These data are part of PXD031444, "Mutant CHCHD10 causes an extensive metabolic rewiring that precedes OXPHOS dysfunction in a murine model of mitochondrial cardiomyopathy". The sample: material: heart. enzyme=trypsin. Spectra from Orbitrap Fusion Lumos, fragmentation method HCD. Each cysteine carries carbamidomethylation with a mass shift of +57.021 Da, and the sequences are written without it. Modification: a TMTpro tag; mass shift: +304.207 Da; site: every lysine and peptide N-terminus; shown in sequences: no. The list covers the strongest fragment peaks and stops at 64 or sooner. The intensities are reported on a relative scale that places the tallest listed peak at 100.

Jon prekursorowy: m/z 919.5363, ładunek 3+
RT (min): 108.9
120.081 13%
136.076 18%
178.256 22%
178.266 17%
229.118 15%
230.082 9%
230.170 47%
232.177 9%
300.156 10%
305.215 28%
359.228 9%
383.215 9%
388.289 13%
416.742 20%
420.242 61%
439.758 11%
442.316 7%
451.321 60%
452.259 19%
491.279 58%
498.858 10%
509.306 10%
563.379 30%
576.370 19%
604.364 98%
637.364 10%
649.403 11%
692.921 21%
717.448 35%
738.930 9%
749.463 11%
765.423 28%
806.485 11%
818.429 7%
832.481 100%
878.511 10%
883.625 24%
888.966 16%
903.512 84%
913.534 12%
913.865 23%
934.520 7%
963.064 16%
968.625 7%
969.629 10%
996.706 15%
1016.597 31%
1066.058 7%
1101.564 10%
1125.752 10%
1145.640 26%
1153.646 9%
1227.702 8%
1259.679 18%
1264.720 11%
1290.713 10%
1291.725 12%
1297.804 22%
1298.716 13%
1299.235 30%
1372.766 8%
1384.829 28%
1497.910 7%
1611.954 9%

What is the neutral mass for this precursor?
2755.587 Da [(m/z − 1.00728) × 3].

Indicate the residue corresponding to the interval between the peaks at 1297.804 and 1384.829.
Observed 87.025, residue mass 87.032, matched to serine (S).

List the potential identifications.
DAILDALENLSGDELKK, probability 0.99

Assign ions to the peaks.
{"451.321": "y1 +K", "883.625": "y2 +K", "442.316": "y2++", "996.706": "y3 +L", "498.858": "y3++", "1125.752": "y4 +E", "563.379": "y4++", "1297.804": "y6 +GD", "649.403": "y6++", "1384.829": "y7 +S", "692.921": "y7++", "1497.910": "y8 +L", "749.463": "y8++", "1611.954": "y9 +N", "806.485": "y9++", "963.064": "y12++ +ALE", "420.242": "b1 +D", "491.279": "b2 +A", "604.364": "b3 +I", "717.448": "b4 +L", "832.481": "b5 +D", "903.512": "b6 +A", "1016.597": "b7 +L", "1145.640": "b8 +E", "1259.679": "b9 +N", "1372.766": "b10 +L", "1153.646": "b16++", "576.370": "a3", "913.534": "precursor-H2O+++", "913.865": "precursor-NH3+++", "229.118": "LD internal", "300.156": "LDA internal", "305.215": "tag ion"}

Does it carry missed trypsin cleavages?
1, namely after K16.

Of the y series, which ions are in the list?
y1, y2, y3, y4, y6, y7, y8, y9 and y12.